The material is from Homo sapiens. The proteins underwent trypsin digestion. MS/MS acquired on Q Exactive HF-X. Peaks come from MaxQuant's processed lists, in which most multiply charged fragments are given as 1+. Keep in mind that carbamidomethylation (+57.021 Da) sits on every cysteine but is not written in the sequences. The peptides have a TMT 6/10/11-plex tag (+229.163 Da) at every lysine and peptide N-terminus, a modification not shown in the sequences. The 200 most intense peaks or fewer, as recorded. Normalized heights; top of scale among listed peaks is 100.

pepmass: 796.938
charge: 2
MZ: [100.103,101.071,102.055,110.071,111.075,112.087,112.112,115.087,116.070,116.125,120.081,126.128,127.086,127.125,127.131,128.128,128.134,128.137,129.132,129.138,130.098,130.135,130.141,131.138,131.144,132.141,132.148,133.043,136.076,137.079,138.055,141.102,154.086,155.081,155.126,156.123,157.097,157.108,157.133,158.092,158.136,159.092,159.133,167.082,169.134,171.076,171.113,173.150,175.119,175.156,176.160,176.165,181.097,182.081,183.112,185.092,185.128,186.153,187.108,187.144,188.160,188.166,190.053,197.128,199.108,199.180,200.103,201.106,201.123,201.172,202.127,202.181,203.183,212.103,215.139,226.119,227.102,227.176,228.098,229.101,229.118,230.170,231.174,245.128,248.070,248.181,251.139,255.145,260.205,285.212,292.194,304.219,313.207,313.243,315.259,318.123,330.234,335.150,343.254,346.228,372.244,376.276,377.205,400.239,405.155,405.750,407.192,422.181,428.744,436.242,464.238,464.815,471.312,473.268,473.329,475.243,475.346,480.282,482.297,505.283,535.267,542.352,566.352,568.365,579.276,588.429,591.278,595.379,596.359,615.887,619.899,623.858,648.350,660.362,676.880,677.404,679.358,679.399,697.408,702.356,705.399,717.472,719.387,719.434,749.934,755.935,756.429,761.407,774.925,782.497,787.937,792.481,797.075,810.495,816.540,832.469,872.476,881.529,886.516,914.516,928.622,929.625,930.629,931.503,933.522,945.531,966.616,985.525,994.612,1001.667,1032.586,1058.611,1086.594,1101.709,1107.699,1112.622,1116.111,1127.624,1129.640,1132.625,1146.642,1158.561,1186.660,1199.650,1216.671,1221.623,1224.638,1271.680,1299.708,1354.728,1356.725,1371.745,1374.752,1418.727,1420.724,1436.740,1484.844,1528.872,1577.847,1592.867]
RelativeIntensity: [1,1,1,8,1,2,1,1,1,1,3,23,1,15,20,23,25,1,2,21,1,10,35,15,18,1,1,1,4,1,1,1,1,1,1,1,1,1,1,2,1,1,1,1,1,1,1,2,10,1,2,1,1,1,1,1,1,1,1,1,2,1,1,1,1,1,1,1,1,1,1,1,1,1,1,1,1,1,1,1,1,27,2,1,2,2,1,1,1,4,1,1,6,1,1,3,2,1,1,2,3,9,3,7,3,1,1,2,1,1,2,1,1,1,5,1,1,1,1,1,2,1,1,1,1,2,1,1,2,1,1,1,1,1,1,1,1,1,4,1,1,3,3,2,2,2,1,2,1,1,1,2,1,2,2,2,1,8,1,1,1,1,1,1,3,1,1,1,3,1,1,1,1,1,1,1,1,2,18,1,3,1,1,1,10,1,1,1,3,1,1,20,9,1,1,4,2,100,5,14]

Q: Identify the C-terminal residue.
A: Arginine (R)

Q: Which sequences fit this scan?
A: {"M(ox)SPVTIALISCR": 0.99}

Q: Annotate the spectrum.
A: 175.119 y1 +R, 335.150 y2 +C, 422.181 y3 +S, 535.267 y4 +I, 648.350 y5 +L, 719.387 y6 +A, 832.469 y7 +I, 933.522 y8 +T, 1032.586 y9 +V, 1129.640 y10 +P, 1216.671 y11 +S, 377.205 b1 +M(ox), 464.238 b2 +S, 660.362 b4 +PV, 761.407 b5 +T, 945.531 b7 +IA, 1058.611 b8 +L, 157.108 y1-H2O, 158.092 y1-NH3, 318.123 y2-NH3, 405.155 y3-NH3, 702.356 y6-NH3, 1112.622 y10-NH3, 1199.650 y11-NH3, 400.239 b2-CH4SO, 596.359 b4-CH4SO, 697.408 b5-CH4SO, 810.495 b6-CH4SO, 881.529 b7-CH4SO, 994.612 b8-CH4SO, 1107.699 b9-CH4SO, 436.242 a2, 787.937 precursor-H2O²⁺, 1592.867 precursor, 112.087 immonium R-NH3, 133.043 immonium C(cam), 230.170 whole tag, 126.128 reporter ion, 127.125 reporter ion, 127.131 reporter ion, 128.128 reporter ion, 128.134 reporter ion, 128.137 reporter ion, 129.132 reporter ion, 129.138 reporter ion, 130.135 reporter ion, 130.141 reporter ion, 131.138 reporter ion, 131.144 reporter ion, 132.141 reporter ion isotope, 132.148 reporter ion isotope, 231.174 whole tag isotope

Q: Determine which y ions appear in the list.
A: y1, y2, y3, y4, y5, y6, y7, y8, y9, y10 and y11.

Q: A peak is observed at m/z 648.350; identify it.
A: At m/z 648.350 the ion is y5, which denotes the last 5 residues (LISCR), charge 1+.

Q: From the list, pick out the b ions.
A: b1, b2, b4, b5, b7 and b8.

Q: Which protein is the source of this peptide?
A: Interleukin-36 alpha (IL36A, Q9UHA7), residues 39 to 50.